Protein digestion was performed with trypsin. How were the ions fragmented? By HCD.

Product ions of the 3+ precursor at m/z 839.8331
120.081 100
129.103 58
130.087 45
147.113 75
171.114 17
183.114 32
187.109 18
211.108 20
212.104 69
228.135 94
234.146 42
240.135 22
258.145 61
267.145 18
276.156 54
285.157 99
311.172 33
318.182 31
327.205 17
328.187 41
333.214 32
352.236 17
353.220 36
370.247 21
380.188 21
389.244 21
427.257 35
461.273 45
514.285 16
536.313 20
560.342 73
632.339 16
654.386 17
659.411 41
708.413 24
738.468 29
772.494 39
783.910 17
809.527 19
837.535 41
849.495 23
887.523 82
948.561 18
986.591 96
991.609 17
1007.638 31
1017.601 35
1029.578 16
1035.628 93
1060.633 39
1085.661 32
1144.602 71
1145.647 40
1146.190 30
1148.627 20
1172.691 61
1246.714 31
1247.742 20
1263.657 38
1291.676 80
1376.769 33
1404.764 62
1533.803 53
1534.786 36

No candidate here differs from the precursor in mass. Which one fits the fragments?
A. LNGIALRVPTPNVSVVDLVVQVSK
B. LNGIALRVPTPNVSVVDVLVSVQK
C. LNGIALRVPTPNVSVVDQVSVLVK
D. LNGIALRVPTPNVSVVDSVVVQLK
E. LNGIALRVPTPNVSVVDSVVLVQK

A
b and y ions matched to peaks: 17 for A, 15 for B, 13 for C, 13 for D and 13 for E.

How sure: firm, 99%
Fragment assignments: 285.157 b3, 986.591 y9, 228.135 b2, 1035.628 b10, 887.523 y8, 147.113 y1, 560.342 y5, 212.104 internal PN, 1172.691 y11, 129.103 y1-18, 130.087 y1-17, 461.273 y4, 234.146 y2, 837.535 b8, 659.411 y6, 328.187 internal VDL, 1060.633 y20(2+), 772.494 y7, 427.257 internal VVDL, 311.172 internal PNV, 1085.661 y10, 333.214 y3, 1007.638 a10, 738.468 b7, 708.413 b14-17(2+), 211.108 b2-17, 267.145 b3-18, 187.109 internal VS, 171.114 internal GI, 327.205 internal VVQ